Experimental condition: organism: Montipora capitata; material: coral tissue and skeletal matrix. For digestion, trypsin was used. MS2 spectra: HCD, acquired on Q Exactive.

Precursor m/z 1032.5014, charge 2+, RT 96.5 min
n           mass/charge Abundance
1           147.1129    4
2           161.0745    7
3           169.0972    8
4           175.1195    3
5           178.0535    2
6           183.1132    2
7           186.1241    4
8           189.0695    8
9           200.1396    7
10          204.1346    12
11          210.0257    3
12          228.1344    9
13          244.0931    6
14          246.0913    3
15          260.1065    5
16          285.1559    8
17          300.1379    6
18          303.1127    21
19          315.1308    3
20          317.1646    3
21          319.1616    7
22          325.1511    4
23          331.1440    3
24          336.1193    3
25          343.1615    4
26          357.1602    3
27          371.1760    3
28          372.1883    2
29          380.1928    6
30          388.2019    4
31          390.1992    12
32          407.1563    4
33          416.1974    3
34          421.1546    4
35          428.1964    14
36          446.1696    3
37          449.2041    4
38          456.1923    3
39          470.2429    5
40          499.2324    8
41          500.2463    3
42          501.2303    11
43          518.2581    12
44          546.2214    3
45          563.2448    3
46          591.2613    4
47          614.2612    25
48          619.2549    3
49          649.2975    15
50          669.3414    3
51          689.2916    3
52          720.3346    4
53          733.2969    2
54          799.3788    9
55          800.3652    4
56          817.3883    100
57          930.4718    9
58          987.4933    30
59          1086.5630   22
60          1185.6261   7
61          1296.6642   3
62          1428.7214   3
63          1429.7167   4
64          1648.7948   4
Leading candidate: GMNLGYDQVVGLPAMQADGK [confident]
Mods: none
Elemental formula: C88H142N24O29S2
Monoisotopic mass: 2062.9816 Da
Bonds covered: 16 of 19
Neutral mass: 2062.988 Da
Order taken from the database: G1-M2, G5-Y6, D7-Q8
Fragment ions: 147.1129 = y1, 161.0745 = a2, 169.0972 = int(PA), 186.1241 = y2-H2O, 189.0695 = b2, 200.1396 = int(NL-CO), 204.1346 = y2, 228.1344 = int(NL), 244.0931 = int(DQ), 246.0913 = int(MN), 260.1065 = int(MQ), 285.1559 = int(NLG), 300.1379 = int(PAM), 303.1127 = b3, 315.1308 = int(QAD), 319.1616 = y3, 331.1440 = int(AMQ), 336.1193 = int(GYD), 343.1615 = int(DQV), 372.1883 = y4-H2O, 388.2019 = a4, 390.1992 = y4, 407.1563 = int(YDQ), 416.1974 = b4, 428.1964 = int(PAMQ), 446.1696 = int(MQAD), 449.2041 = int(LGYD), 456.1923 = b5-NH3, 499.2324 = int(PAMQA), 500.2463 = y5-H2O, 501.2303 = y5-NH3, 518.2581 = y5, 614.2612 = int(PAMQAD), 619.2549 = b6-NH3, 649.2975 = y6, 720.3346 = y7, 733.2969 = b7-H2O, 799.3788 = y8-H2O, 800.3652 = y8-NH3, 817.3883 = y8, 930.4718 = y9, 987.4933 = y10, 1086.5630 = y11, 1185.6261 = y12, 1296.6642 = y13-NH3, 1428.7214 = y14, 1429.7167 = y14 13C, 1648.7948 = y16